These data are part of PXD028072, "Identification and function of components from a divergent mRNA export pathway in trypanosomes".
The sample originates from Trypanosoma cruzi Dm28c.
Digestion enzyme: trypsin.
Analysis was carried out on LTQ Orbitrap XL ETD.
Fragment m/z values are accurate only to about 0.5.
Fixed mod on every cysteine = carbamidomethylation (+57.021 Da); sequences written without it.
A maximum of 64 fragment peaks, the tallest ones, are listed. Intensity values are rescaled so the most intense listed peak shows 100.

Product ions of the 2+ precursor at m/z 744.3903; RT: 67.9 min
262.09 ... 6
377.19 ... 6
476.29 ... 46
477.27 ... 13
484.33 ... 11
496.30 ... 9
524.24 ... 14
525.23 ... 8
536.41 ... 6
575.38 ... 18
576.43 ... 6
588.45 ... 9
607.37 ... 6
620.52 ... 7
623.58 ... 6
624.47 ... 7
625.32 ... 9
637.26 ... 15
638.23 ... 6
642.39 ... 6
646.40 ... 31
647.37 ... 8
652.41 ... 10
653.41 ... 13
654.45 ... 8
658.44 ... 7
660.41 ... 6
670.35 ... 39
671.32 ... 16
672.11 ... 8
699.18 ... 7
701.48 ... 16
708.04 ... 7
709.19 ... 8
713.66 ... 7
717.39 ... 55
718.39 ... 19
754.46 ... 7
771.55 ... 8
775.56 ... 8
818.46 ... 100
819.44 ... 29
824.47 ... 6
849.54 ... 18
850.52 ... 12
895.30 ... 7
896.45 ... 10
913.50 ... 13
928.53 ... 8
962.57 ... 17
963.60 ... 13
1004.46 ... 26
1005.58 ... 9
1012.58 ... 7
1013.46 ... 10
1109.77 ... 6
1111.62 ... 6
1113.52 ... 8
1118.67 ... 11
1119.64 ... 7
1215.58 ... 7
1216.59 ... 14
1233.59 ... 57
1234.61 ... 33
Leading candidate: (ac)-LVDNWTAAVTLDK - leaning
Peak labels: y2 (262.09) | y4 (476.29) | y4 13C (477.27) | b4 (484.33) | y5 (575.38) | y5 13C (576.43) | a5 (642.39) | y6 (646.40) | y6 13C (647.37) | b5-H2O (652.41) | b5-NH3 (653.41) | b5 (670.35) | b5 13C (671.32) | y7 (717.39) | y7 13C (718.39) | b6-NH3 (754.46) | y8 (818.46) | y8 13C (819.44) | b7-H2O (824.47) | b8-NH3 (896.45) | b8 (913.50) | y9 (1004.46) | y9 13C (1005.58) | b9 (1012.58) | b10 (1113.52) | y10 (1118.67) | y10 13C (1119.64) | y11-H2O (1215.58) | y11-NH3 (1216.59) | y11 (1233.59) | y11 13C (1234.61)